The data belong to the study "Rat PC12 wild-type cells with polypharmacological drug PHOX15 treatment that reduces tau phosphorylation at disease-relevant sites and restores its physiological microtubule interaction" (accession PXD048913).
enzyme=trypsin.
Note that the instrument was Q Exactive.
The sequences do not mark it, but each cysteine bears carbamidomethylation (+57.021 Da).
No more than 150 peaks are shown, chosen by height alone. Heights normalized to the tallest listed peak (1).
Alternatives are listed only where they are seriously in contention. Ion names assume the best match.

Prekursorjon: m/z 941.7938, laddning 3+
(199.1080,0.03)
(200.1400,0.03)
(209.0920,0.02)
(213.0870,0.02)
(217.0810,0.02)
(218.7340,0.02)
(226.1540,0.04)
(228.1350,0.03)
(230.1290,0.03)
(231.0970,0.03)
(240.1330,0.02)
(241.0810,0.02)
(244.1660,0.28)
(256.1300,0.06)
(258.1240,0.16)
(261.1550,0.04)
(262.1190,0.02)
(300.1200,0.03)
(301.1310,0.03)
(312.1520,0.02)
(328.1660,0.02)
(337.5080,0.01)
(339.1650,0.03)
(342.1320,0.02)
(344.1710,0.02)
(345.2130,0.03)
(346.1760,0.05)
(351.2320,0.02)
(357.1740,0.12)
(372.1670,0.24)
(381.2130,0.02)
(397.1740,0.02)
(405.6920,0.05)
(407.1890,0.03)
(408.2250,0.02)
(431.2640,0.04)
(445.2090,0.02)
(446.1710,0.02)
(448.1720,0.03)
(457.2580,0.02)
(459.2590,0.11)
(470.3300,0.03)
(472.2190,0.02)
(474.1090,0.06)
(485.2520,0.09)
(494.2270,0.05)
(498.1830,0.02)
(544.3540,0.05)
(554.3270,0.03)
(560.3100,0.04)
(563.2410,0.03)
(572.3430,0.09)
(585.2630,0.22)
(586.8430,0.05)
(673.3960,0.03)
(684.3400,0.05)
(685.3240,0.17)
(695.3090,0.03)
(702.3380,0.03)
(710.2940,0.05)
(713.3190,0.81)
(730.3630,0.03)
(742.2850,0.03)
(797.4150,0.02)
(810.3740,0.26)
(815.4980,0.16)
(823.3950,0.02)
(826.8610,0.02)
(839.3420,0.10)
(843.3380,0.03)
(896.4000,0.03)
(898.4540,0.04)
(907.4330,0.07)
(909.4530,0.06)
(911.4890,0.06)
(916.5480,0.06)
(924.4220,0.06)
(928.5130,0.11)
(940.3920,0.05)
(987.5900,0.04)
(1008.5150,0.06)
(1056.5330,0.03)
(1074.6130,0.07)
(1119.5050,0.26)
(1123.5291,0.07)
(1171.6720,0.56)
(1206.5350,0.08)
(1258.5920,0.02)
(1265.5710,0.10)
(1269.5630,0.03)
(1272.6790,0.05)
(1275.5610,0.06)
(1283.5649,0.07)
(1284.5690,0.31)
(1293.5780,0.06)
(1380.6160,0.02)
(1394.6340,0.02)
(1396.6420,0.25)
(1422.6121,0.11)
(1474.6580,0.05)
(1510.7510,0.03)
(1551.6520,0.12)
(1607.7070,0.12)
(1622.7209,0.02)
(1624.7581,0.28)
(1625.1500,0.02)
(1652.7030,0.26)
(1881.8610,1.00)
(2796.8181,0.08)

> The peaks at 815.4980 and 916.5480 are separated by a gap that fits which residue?
Spacing 101.0500 -> threonine (T), residue mass 101.0477.

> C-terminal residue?
Lysine, i.e. K.

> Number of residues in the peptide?
Length: 26 residues.

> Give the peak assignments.
244.1660,y2 +PK
470.3300,y4 +II
815.4980,y7 +PTF
916.5480,y8 +T
987.5900,y9 +A
1074.6130,y10 +S
1171.6720,y11 +P
300.1200,b3 +(+42.01)-AEG
585.2630,b5 +ER
713.3190,b6 +Q
810.3740,b7 +P
405.6920,b7(2+)
907.4330,b8 +P
1119.5050,b10 +PD
1206.5350,b11 +S
1293.5780,b12 +S
1422.6121,b13 +E
1551.6520,b14 +E
1652.7030,b15 +T
826.8610,b15(2+)
226.1540,y2-H2O
695.3090,b6-H2O
397.1740,b7-NH3(2+)
445.2090,b8-H2O(2+)
494.2270,b9-NH3(2+)
1275.5610,b12-H2O
685.3240,a6
1265.5710,a12
199.1080,internal TP
213.0870,internal PD
217.0810,internal SE
231.0970,internal ET
256.1300,internal PSA
328.1660,internal PTF-H2O
346.1760,internal PTF
357.1740,internal TPSA
407.1890,internal PPPD
459.2590,internal PTFI
572.3430,internal PTFII

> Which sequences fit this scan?
1) (+42.01)-AEGERQPPPDSSEETPSATPTFIIPK (prob. 99%)

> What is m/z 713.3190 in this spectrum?
For m/z 713.3190, the assignment is b6: the first 6 residues (AEGERQ), charge 1+.